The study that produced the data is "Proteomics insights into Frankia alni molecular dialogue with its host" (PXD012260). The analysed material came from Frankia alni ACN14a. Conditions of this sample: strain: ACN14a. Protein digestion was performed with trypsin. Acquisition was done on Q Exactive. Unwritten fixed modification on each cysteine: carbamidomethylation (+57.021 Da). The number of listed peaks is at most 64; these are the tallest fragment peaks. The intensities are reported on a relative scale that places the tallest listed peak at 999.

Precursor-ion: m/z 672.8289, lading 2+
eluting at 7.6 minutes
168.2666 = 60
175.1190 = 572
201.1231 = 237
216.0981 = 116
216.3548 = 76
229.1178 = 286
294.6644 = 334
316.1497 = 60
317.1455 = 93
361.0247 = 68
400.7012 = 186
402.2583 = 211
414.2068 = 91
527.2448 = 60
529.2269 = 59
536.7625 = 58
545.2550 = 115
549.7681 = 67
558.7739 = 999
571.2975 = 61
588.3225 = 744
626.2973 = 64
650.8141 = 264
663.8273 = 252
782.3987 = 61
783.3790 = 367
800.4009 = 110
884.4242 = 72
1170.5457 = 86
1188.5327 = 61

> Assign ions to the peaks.
y1	175.1190
y3	402.2583
y5	588.3225
y7	800.4009
y7^2	400.7012
y10^2	558.7739
b2	229.1178
b3	316.1497
b5	545.2550
b11	1170.5457
y5-NH3	571.2975
y7-H2O	782.3987
y7-NH3	783.3790
y8-NH3	884.4242
y10-H2O^2	549.7681
b5-H2O	527.2448
a2	201.1231
parent-H2O^2	663.8273
SQ internal	216.0981
SQT internal	317.1455
GEAR internal	414.2068

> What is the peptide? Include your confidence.
* VESQTPDGEARR 99%